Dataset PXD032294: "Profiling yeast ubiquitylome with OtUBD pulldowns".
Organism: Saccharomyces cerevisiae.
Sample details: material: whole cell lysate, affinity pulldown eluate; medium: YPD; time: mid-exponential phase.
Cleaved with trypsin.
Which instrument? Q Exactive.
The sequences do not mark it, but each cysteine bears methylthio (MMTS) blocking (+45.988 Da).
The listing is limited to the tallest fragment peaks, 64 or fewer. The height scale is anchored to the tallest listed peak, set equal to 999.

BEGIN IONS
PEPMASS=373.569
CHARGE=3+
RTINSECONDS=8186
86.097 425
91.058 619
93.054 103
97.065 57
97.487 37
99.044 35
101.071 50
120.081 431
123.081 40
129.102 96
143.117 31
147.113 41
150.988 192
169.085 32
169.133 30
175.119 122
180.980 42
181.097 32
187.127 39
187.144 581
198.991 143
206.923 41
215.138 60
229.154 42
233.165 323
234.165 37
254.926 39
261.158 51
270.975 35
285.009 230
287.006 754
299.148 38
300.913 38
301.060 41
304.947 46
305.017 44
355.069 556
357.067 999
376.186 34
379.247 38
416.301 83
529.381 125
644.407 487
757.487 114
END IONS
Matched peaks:
- immonium L/I, 86.097
- immonium F, 120.081
- y1, 175.119
- a2, 187.144
- b2, 215.138
- internal FLD, 376.186
- y6^2, 379.247
- y3, 416.301
- y4, 529.381
- y5, 644.407
- y6, 757.487
Candidates:
  TLFLDILKR (very strong)
Mods: none; Molecular formula: C53H91N13O13; Explained intensity: 34%; Bond coverage: 6 of 8; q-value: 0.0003; Order taken from the database: T1-L2, L7-K8